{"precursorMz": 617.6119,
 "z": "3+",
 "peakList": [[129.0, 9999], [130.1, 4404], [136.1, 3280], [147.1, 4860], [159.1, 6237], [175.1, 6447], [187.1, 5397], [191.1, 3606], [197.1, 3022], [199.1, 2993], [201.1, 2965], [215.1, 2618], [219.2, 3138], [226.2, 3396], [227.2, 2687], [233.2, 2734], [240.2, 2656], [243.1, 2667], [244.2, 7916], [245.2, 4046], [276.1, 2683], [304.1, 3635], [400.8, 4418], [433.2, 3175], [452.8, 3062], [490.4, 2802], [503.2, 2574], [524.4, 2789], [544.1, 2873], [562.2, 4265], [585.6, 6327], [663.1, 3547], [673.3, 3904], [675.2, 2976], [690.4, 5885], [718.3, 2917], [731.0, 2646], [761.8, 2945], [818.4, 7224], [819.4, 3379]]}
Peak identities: 175.1: y1, 304.1: y2, 433.2: y3, 562.2: y4, 690.4: y5, 818.4: y6, 718.3: b6, 452.8: b7^2, 159.1: immonium W, 819.4: y6 iso1
Best match: VKDM(ox)DLWEQQEEER
Estimated confidence: confident
PTMs: oxidation on M4
Error: -0.7 ppm
Bonds covered: 8 of 13
Source protein: Eukaryotic translation initiation factor 3 subunit A (Eif3a, P23116)
Position in protein: 719-732
Organism: Mus musculus
Order not fixed by the main ion series: V1-L6

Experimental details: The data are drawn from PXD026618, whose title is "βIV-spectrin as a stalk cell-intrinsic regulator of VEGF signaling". Sample from Mus musculus. The sample: material: endothelial cells. Instrument = Orbitrap Fusion Lumos. Fragment m/z values are accurate only to about 0.5.